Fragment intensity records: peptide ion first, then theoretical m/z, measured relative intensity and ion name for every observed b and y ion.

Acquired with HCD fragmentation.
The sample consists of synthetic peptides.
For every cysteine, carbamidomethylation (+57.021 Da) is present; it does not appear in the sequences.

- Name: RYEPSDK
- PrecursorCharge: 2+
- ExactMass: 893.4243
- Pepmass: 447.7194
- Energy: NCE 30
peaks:
(147.113 58) "y1"
(262.140 27) "y2"
(320.172 9) "b2"
(349.172 9) "y3"
(446.225 40) "y4"
(449.214 76) "b3"
(546.267 4) "b4"
(575.267 1) "y5"
(633.299 34) "b5"
(738.330 3) "y6"
(748.326 100) "b6"

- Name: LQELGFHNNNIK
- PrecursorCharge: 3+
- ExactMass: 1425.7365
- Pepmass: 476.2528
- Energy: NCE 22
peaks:
(147.113 2) "y1"
(242.150 20) "b2"
(370.196 3) "y6(2+)"
(371.193 3) "b3"
(443.730 1) "y7(2+)"
(472.241 11) "y8(2+)"
(528.783 16) "y9(2+)"
(593.304 100) "y10(2+)"
(602.326 4) "y5"
(657.333 38) "y11(2+)"
(739.385 3) "y6"
(943.474 2) "y8"

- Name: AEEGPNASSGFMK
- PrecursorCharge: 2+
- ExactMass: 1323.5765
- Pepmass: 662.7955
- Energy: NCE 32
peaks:
(147.113 19) "y1"
(201.087 100) "b2"
(278.153 22) "y2"
(330.130 9) "b3"
(387.151 5) "b4"
(425.222 8) "y3"
(469.724 35) "y9(2+)"
(482.243 19) "y4"
(498.234 8) "y10(2+)"
(562.756 2) "y11(2+)"
(569.275 30) "y5"
(627.277 1) "y12(2+)"
(656.307 63) "y6"
(669.284 2) "b7"
(727.344 37) "y7"
(756.316 1) "b8"
(841.387 21) "y8"
(938.440 43) "y9"
(995.461 57) "y10"
(1124.504 27) "y11"

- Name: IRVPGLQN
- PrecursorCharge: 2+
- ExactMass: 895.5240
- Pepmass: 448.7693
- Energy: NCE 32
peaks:
(133.061 69) "y1"
(261.119 8) "y2"
(262.171 4) "b5(2+)"
(270.192 24) "b2"
(318.713 5) "b6(2+)"
(369.261 16) "b3"
(523.335 100) "b5"
(528.278 8) "y5"
(636.419 99) "b6"
(764.478 48) "b7"

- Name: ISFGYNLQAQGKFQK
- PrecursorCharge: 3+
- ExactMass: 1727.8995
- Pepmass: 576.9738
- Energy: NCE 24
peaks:
(147.113 4) "y1"
(201.123 25) "b2"
(275.171 1) "y2"
(405.213 1) "b4"
(422.240 2) "y3"
(467.759 2) "y8(2+)"
(524.301 2) "y9(2+)"
(581.322 8) "y10(2+)"
(607.356 4) "y5"
(662.854 9) "y11(2+)"
(682.320 2) "b6"
(691.365 40) "y12(2+)"
(764.899 100) "y13(2+)"
(795.404 1) "b7"
(806.452 5) "y7"
(808.415 91) "y14(2+)"
(934.510 3) "y8"

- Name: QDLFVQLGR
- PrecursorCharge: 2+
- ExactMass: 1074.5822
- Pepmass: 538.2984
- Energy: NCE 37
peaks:
(175.119 15) "y1"
(232.140 21) "y2"
(244.093 30) "b2"
(345.224 28) "y3"
(357.177 18) "b3"
(473.283 71) "y4"
(572.352 100) "y5"
(719.420 93) "y6"
(832.504 56) "y7"
(947.531 21) "y8"

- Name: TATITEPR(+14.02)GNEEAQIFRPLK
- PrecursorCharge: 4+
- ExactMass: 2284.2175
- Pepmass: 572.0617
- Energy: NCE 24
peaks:
(173.092 25) "b2"
(274.140 5) "b3"
(486.803 2) "y8(2+)"
(556.978 14) "y14(3+)"
(599.992 3) "y15(3+)"
(633.674 35) "y16(3+)"
(660.419 3) "y5"
(671.369 21) "y17(3+)"
(705.052 100) "y18(3+)"
(728.731 8) "y19(3+)"
(773.503 2) "y6"
(834.963 2) "y14(2+)"
(901.562 1) "y7"
(950.008 5) "y16(2+)"

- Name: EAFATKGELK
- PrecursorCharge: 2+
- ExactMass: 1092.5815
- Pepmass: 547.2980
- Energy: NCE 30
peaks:
(147.113 56) "y1"
(201.087 49) "b2"
(260.197 46) "y2"
(338.205 3) "y6(2+)"
(348.155 20) "b3"
(373.724 13) "y7(2+)"
(389.239 20) "y3"
(419.193 5) "b4"
(447.258 47) "y8(2+)"
(482.777 16) "y9(2+)"
(574.356 60) "y5"
(675.404 100) "y6"
(705.357 5) "b7"
(746.441 99) "y7"
(834.399 10) "b8"
(893.509 59) "y8"
(947.483 9) "b9"
(964.546 6) "y9"

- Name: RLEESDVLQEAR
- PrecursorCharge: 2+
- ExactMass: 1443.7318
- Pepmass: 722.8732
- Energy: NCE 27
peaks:
(175.119 42) "y1"
(246.156 100) "y2"
(270.192 6) "b2"
(399.235 17) "b3"
(471.748 6) "b8(2+)"
(528.278 19) "b4"
(588.281 14) "y10(2+)"
(600.299 8) "b10(2+)"
(635.817 11) "b11(2+)"
(644.823 31) "y11(2+)"
(715.410 86) "y6"
(730.337 86) "b6"
(829.405 17) "b7"
(917.469 17) "y8"
(942.489 19) "b8"
(1046.511 17) "y9"
(1070.548 8) "b9"
(1175.554 11) "y10"
(1199.590 67) "b10"
(1270.627 19) "b11"
(1288.638 17) "y11"

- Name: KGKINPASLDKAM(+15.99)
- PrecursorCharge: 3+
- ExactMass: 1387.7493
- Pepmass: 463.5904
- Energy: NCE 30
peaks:
(166.053 8) "y1"
(186.124 5) "b2"
(237.090 8) "y2"
(271.176 2) "b5(2+)"
(297.152 4) "y5(2+)"
(314.219 2) "b3"
(319.703 10) "b6(2+)"
(340.668 1) "y6(2+)"
(355.221 24) "b7(2+)"
(365.185 14) "y3"
(398.737 3) "b8(2+)"
(424.713 16) "y8(2+)"
(427.303 4) "b4"
(480.212 37) "y4"
(541.346 16) "b5"
(593.296 24) "y5"
(630.834 7) "y12(2+)"
(680.328 100) "y6"
(709.436 3) "b7"
(751.365 11) "y7"
(796.468 2) "b8"
(848.418 6) "y8"

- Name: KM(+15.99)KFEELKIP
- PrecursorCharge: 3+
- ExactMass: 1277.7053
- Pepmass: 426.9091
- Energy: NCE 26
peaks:
(116.071 100) "y1"
(229.155 6) "y2"
(276.138 2) "b2"
(340.675 1) "b5(2+)"
(404.233 1) "b3"
(405.197 1) "b6(2+)"
(461.739 4) "b7(2+)"
(470.334 1) "y4"
(525.786 46) "b8(2+)"
(575.812 2) "y9(2+)"
(582.328 63) "b9(2+)"
(809.386 2) "b6"
(922.470 10) "b7"
(1050.565 2) "b8"

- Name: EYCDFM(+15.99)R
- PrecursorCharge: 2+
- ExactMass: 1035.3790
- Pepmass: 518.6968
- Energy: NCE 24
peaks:
(175.119 17) "y1"
(293.113 11) "b2"
(322.154 23) "y2"
(372.644 89) "y5(2+)"
(453.144 2) "b3"
(454.175 15) "y6(2+)"
(469.223 43) "y3"
(584.250 100) "y4"
(744.280 79) "y5"
(907.344 2) "y6"

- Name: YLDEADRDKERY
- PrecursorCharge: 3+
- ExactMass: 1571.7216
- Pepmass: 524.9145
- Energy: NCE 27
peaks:
(277.155 6) "b2"
(392.182 2) "b3"
(433.728 3) "y6(2+)"
(526.760 4) "y8(2+)"
(591.281 10) "y9(2+)"
(595.320 1) "y4"
(648.794 100) "y10(2+)"
(696.331 1) "b11(2+)"
(705.336 33) "y11(2+)"
(710.347 1) "y5"